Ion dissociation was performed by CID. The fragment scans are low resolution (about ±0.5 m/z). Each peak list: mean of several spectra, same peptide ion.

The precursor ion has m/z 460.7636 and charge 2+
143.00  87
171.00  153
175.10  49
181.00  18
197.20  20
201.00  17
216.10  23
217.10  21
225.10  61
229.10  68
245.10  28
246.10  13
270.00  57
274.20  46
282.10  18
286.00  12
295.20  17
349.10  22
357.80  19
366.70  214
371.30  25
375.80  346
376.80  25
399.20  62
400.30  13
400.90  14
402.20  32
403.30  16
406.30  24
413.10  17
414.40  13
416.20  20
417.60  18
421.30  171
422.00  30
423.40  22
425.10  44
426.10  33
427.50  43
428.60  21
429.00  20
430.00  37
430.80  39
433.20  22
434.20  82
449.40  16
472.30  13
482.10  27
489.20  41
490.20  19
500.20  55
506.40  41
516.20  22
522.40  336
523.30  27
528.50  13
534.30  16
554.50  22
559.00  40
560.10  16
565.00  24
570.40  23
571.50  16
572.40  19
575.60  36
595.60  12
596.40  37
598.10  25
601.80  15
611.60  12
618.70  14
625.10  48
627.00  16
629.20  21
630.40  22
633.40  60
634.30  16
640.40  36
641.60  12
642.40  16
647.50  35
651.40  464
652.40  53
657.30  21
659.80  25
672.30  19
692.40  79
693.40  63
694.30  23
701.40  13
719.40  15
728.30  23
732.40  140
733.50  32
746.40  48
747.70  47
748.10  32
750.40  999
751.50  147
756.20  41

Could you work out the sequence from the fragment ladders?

Precursor record: m/z 460.7636 | charge 2+ | neutral mass 919.513 Da.

Start at 19.018 (water plus a proton) and follow the y series from the C-terminus:
y1 175.10: +156.08 = R
y2 274.20: +99.10 = V
y3 421.30: +147.10 = F
y4 522.40: +101.10 = T
y5 651.40: +129.00 = E
y6 750.40: +99.00 = V
From the last y ion up to MH+: 170.12 = a gap that could be A + V, or G + L/I

b series, N-terminal end first, starting from the mass of a proton (1.007):
b2 171.00: +169.99 = a gap that could be A + V, or G + L/I
b4 399.20: +228.20 = a gap that could be D + L/I, or E + V, or M + P, or N + N
b5 500.20: +101.00 = T
b7 746.40: +246.20 = a gap that could be D + M, or F + V, or M(+15.99) + V
From the last b ion to the whole peptide (MH+ - H2O): 156.11 = R

Together the steps give [169.99 Da]VETFVR, with each open stretch written as its mass.

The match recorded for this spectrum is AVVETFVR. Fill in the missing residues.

Gap 169.99 -> AV (170.106)
Total: 919.513 Da calculated, 919.513 Da from the precursor.

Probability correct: 0.99
Marked peaks: a2 at 143.00 | b2 at 171.00 | y1 at 175.10 | y2 at 274.20 | y6-H2O²⁺ at 366.70 | y6²⁺ at 375.80 | b4 at 399.20 | b4 M+1 at 400.30 | y3 at 421.30 | b5 at 500.20 | y4 at 522.40 | y4 M+1 at 523.30 | y5-H2O at 633.40 | y5 at 651.40 | y5 M+1 at 652.40 | b7-H2O at 728.30 | y6-H2O at 732.40 | y6-H2O M+1 at 733.50 | b7 at 746.40 | y6 at 750.40 | y6 M+1 at 751.50